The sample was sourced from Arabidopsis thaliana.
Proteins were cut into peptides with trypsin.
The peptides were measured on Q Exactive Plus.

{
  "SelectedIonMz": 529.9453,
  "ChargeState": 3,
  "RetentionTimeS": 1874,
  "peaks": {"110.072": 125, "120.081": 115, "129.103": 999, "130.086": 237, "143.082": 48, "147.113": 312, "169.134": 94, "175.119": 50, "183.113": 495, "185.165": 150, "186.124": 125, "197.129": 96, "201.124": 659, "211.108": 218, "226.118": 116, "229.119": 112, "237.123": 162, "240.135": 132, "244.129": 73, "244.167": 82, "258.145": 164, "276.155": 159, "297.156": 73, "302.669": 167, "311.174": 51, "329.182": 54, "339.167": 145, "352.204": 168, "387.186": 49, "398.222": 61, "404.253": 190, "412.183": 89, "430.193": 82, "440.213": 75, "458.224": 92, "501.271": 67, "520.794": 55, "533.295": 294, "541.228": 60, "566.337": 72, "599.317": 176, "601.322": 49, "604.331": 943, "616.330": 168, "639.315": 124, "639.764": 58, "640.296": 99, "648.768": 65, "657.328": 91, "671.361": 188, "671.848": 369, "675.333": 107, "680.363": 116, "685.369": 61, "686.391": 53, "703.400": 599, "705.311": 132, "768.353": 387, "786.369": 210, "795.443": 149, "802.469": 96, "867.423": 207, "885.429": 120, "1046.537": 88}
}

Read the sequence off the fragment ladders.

The precursor m/z of 529.9453 at charge 3+ translates to a neutral mass of 1586.814 Da.

y series, reading in from the C-terminus, initial value water plus a proton (19.018):
y1 147.113: +128.095 = K
y2 276.155: +129.042 = E
y3 404.253: +128.098 = K
y4 533.295: +129.042 = E
y5 604.331: +71.036 = A
y6 703.400: +99.069 = V
y7 802.469: +99.069 = V
y9 1046.537: +244.068 = a gap, perhaps D + E
Taking the last y ion from MH+ leaves 541.28 = an unread stretch

b-ion series, N-terminus onward, starting at 1.007 (a proton):
b2 229.119: +228.112 = a gap, perhaps D + L/I, or E + V, or M + P
b(n) 657.328: +428.209 = an unread stretch
b(n) 786.369: +129.041 = E
b(n) 885.429: +99.060 = V

Given the precursor mass, the b ion at 229.119 and the y ion at 1046.537 break bonds that are 313.17 apart: an unread stretch
Given the precursor mass, the b ion at 657.328 and the y ion at 1046.537 break bonds that are 115.04 apart: D

Partial sequence: [228.112 Da][313.17 Da]DEVVAEKEK.

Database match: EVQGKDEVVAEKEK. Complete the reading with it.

The gap of 228.112 is EV, calculated 228.111.
The gap of 313.17 is QGK, calculated 313.175.
Calculated mass 1586.815 Da; observed 1586.814 Da.

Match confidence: 0.99
Assignments: 129.103 [y1-18], 130.086 [y1-17], 147.113 [y1], 186.124 [internal GK], 201.124 [a2], 211.108 [b2-18], 229.119 [b2], 244.129 [internal KD], 258.145 [y2-18], 276.155 [y2], 302.669 [y5^2], 329.182 [a3], 339.167 [b3-18], 352.204 [y6^2], 387.186 [internal EKE], 404.253 [y3], 430.193 [internal GKDE], 458.224 [internal AEKE], 533.295 [y4], 604.331 [y5], 616.330 [y11^2], 639.315 [b6-18], 640.296 [b6-17], 657.328 [b6], 671.361 [y12-18^2], 671.848 [y12-17^2], 680.363 [y12^2], 703.400 [y6], 768.353 [b7-18], 786.369 [b7], 802.469 [y7], 867.423 [b8-18], 885.429 [b8], 1046.537 [y9]